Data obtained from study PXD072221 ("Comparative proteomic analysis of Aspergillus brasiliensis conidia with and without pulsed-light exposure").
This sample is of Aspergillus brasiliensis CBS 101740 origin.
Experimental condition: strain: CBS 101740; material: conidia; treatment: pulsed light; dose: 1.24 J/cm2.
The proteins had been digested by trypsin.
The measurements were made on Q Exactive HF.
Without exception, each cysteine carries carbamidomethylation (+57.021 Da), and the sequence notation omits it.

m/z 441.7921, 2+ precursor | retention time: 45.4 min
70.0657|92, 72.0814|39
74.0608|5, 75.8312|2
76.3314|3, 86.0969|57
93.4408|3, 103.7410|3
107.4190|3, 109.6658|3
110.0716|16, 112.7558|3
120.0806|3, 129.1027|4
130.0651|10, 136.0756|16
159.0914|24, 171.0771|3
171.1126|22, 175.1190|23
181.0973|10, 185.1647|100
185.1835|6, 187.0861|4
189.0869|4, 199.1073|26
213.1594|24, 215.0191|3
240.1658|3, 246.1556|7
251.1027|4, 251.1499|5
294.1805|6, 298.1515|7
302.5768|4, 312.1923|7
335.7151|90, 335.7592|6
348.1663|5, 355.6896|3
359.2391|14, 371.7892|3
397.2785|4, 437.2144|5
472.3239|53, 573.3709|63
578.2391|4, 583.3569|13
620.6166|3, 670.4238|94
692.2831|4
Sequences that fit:
1) VLPTLIAR: 99%
Modified residues: none
Monoisotopic mass: 881.5698 Da
Explained intensity: 80%
Bonds covered: 6 of 7
Protein match: Malate synthase (ASPBRDRAFT_46355, A0A1L9UBU2)
Location: 161-168
Species: Aspergillus brasiliensis
Neutral mass: 881.570 Da
Marked peaks: 175.1190 (y1), 246.1556 (y2), 359.2391 (y3), 472.3239 (y4), 573.3709 (y5), 670.4238 (y6), 335.7151 (y6²⁺), 213.1594 (b2), 185.1647 (a2), 171.1126 (int PT-CO), 181.0973 (int PT-H2O), 199.1073 (int PT), 294.1805 (int LPT-H2O), 312.1923 (int LPT), 70.0657 (imm(P)), 72.0814 (imm(V)), 74.0608 (imm(T)), 86.0969 (imm(L/I))